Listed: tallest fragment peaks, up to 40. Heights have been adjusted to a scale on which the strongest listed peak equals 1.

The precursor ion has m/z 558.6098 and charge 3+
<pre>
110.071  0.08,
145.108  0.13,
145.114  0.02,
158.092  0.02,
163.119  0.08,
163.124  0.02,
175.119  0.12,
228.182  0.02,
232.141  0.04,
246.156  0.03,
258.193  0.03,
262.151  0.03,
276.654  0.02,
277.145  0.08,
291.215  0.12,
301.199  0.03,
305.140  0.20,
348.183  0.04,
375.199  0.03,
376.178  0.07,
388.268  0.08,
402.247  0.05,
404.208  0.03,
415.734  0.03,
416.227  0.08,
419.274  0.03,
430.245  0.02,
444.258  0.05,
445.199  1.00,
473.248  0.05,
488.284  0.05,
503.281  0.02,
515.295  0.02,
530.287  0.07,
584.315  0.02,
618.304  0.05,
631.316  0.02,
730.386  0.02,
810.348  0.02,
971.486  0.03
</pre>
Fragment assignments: y1 +K(itraq4) 291.215; y2 +Q 419.274; b2 +(itraq4)-MQ 404.208; b3 +V 503.281; b4 +D 618.304; y2-17 402.247; immonium H 110.071; whole tag 145.108
Suggested sequence: (itraq4)-MQVDQEEGGHQK(itraq4) (90%)
Elemental formula: C63[13C]6H112N20[15N]2O24S; Bond coverage: 5 of 11; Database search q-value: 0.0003; Neutral mass: 1672.808 Da

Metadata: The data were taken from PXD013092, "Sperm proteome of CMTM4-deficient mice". organism=Mus musculus. Recorded for this sample: material: sperm; itraq mix: Cmtm4 knockout and wild type. The enzyme used for digestion was trypsin. Instrument used: Q Exactive.